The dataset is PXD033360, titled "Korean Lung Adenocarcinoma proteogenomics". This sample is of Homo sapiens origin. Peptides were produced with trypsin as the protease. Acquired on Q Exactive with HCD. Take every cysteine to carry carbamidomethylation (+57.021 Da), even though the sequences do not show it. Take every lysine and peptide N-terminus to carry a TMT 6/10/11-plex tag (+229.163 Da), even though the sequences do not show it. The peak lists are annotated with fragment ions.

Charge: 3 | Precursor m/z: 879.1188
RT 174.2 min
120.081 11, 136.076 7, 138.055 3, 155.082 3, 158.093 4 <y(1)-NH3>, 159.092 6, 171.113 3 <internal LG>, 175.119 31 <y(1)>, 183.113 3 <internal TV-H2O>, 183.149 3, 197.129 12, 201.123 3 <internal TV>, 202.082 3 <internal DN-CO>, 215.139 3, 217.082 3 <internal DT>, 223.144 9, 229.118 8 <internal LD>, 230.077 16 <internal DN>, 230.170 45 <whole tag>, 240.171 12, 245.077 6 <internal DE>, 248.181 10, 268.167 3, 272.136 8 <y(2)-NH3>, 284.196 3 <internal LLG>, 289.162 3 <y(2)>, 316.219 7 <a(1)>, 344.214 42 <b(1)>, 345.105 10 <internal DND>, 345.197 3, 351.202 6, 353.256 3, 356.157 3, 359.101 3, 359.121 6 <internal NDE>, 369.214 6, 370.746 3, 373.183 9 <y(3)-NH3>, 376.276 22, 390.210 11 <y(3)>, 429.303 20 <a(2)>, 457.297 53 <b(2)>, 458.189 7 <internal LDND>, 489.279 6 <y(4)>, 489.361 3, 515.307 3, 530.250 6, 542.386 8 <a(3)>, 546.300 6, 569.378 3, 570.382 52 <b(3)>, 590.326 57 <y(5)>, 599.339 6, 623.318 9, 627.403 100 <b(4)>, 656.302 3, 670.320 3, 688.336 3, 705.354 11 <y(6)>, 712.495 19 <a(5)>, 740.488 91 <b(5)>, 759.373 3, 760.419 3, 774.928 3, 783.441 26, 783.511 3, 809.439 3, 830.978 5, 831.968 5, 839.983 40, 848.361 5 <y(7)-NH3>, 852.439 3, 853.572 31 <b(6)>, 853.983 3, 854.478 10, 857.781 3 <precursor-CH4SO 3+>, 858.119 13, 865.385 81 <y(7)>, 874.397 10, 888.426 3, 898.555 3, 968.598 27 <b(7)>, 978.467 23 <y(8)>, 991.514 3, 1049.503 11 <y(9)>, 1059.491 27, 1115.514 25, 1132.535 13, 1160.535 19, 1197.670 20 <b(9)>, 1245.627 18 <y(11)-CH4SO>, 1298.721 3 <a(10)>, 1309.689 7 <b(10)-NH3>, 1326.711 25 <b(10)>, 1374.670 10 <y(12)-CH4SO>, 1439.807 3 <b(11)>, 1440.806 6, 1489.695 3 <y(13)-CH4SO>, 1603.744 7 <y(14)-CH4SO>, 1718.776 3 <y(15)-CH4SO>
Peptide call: NLLGLLDNDEIM(ox)ALCDTVTNR
Estimated probability: 90%
PTMs: oxidation on M12
Calculated monoisotopic mass: 2634.3196 Da
Explained intensity: 70%
Bond coverage: 19 of 20
Species: Homo sapiens
Neutral mass: 2634.335 Da
Residues whose order the peaks leave open: N8-D9